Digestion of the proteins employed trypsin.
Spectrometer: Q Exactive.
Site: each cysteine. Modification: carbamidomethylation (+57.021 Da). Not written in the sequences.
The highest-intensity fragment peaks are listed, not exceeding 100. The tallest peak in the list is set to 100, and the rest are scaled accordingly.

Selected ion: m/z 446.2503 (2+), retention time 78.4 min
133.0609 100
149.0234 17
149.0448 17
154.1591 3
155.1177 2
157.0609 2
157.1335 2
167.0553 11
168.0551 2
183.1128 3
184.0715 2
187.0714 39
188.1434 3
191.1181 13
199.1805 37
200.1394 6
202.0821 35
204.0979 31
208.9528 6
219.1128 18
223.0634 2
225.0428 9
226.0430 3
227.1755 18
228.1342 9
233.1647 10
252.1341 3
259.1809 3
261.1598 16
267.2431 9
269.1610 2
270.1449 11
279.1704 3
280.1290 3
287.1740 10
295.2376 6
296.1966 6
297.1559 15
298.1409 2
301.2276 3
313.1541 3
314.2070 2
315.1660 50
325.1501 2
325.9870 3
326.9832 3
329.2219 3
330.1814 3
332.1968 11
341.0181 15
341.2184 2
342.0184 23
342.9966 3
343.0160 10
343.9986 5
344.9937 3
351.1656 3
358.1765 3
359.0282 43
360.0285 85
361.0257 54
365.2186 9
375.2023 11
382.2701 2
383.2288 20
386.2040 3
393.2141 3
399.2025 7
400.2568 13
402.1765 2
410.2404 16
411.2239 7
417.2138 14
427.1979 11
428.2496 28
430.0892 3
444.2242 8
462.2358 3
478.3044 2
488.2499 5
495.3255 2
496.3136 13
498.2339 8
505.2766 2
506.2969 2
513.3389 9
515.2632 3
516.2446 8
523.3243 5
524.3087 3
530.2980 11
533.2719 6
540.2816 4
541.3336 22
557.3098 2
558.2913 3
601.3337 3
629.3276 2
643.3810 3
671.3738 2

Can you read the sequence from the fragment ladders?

The precursor's neutral mass is 890.486 Da, given m/z 446.2503 and charge 2+.

Starting from water plus a proton (19.018), the y series reads from the C-terminus:
y1 133.0609: +114.0431 = N
y2 204.0979: +71.0370 = A
y3 351.1656: +147.0677 = F
MH+ exceeds the last y ion by 540.33, corresponding to a stretch that the mass alone does not identify

b ions in order from the N-terminus, measured from a proton (1.007):
b2 227.1755: +226.1682 = a gap consistent with L/I + L/I
b3 314.2070: +87.0315 = S
b4 428.2496: +114.0426 = N
b5 541.3336: +113.0840 = L/I
Last b ion to MH+ minus water: 332.15 = a stretch that the mass alone does not identify

Putting the steps together: [226.1682]SNLFAN. This is not a full sequence. Mass does not tell L from I, so L stands for either.

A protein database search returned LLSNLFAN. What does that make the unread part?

The gap of 226.1682 is LL, calculated 226.168.
The whole peptide comes to 890.486 Da, against 890.486 measured.

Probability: 0.98
Identified fragments: 133.06 y1, 204.10 y2, 351.17 y3, 227.18 b2, 314.21 b3, 428.25 b4, 541.33 b5, 187.07 y2-NH3, 296.20 b3-H2O, 410.24 b4-H2O, 411.22 b4-NH3, 523.32 b5-H2O, 524.31 b5-NH3, 671.37 b6-NH3, 199.18 a2, 400.26 a4, 513.34 a5, 297.16 int LSN-H2O, 315.17 int LSN, 332.20 int LFA, 375.20 int NLF, 462.24 int SNLF